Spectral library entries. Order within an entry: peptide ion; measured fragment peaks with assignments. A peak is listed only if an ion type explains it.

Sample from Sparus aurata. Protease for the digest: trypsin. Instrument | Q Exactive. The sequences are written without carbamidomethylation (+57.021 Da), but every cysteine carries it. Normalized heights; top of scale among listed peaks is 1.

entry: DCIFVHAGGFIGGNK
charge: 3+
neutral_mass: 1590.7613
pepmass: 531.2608
mz: [110.071, 120.080, 129.102, 130.086, 147.112, 228.133, 248.069, 261.158, 276.063, 375.197, 479.246, 749.389, 820.427, 957.487]
intensity: [0.774, 1.000, 0.967, 0.314, 0.419, 0.152, 0.141, 0.154, 0.367, 0.257, 0.462, 0.250, 0.326, 0.148]
label: ["immonium H", "immonium F", "y1-H2O", "y1-NH3", "y1", "internal-IGG", "a2", "y2", "b2", "y4", "y10++", "y8", "y9", "y10"]
P(correct): 99%

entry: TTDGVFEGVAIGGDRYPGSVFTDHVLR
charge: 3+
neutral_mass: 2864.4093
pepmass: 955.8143
mz: [203.101, 217.081, 226.117, 228.133, 237.133, 244.127, 249.122, 256.091, 272.122, 274.102, 277.116, 300.117, 318.128, 334.137, 357.138, 373.168, 375.148, 446.222, 456.206, 474.216, 524.327, 603.274, 732.316, 773.905, 859.930, 887.468, 888.438, 944.981, 980.499, 1030.034, 1050.034, 1058.543, 1114.065, 1114.559, 1123.064, 1187.596, 1196.599, 1227.643, 1246.134, 1274.646, 1332.156, 1390.712, 1391.710]
intensity: [0.159, 0.055, 0.067, 0.046, 0.051, 0.081, 0.051, 0.040, 0.106, 0.088, 0.074, 0.101, 0.054, 0.040, 0.102, 0.061, 0.239, 0.247, 0.145, 0.113, 0.620, 0.043, 0.040, 0.195, 0.056, 0.073, 0.406, 0.225, 0.466, 0.099, 0.054, 0.640, 0.058, 0.115, 0.359, 0.071, 1.000, 0.125, 0.085, 0.183, 0.230, 0.042, 0.042]
label: ["b2", "internal-TD", "internal-GSV-H2O", "internal-GVA", "internal-HV", "internal-GSV", "internal-FT", "internal-TDG-H2O", "internal-DGV", "internal-TDG", "internal-FE", "b3-H2O", "b3", "internal-FEG", "b4-H2O", "internal-TDGV", "b4", "a5", "b5-H2O", "b5", "y4", "b6-H2O", "b7-H2O", "y13++", "y15++", "y7", "y16++", "y17++", "y18++", "y19++", "y20-NH3++", "y20++", "y21-H2O++", "y21-NH3++", "y21++", "y22-H2O++", "y22++", "y11", "y23++", "y24++", "y25++", "y12", "y12 isotope"]
P(correct): 99%

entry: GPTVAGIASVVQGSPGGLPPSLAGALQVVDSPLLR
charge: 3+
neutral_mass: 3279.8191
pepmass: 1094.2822
mz: [242.148, 282.143, 298.175, 325.185, 337.185, 341.216, 369.210, 395.227, 408.221, 426.232, 466.263, 498.336, 523.284, 568.343, 578.326, 585.368, 596.336, 649.363, 700.393, 799.462, 818.468, 835.461, 853.473, 858.488, 866.995, 898.528, 934.534, 952.538, 1026.585, 1029.084, 1080.597, 1139.672, 1206.635, 1210.705, 1224.650, 1267.726, 1338.766, 1451.841, 1530.821, 1538.879, 1548.827, 1635.934, 1732.982]
intensity: [0.065, 0.071, 0.034, 0.040, 0.035, 0.032, 0.032, 0.079, 0.056, 0.045, 0.132, 0.146, 0.044, 0.040, 0.063, 0.379, 0.048, 0.035, 0.159, 0.253, 0.037, 0.151, 0.048, 0.051, 1.000, 0.152, 0.065, 0.042, 0.179, 0.055, 0.052, 0.132, 0.058, 0.048, 0.085, 0.210, 0.132, 0.034, 0.078, 0.034, 0.193, 0.121, 0.270]
label: ["internal-LQ", "internal-PPS", "internal-PTV", "internal-PGGL", "b4-H2O", "internal-LQV", "internal-PTVA", "internal-LPPS", "b5-H2O", "b5", "internal-PPSLA", "y4", "internal-PPSLAG", "y5-NH3", "b7-H2O", "y5", "b7", "b8-H2O", "y6", "y7", "y16++", "b10-H2O", "b10", "y17-NH3++", "y17++", "y8", "b11-H2O", "b11", "y9", "y21++", "b12", "y10", "b14-H2O", "y11", "b14", "y12", "y13", "y14", "b18-H2O", "y15", "b18", "y16", "y17"]
P(correct): 99%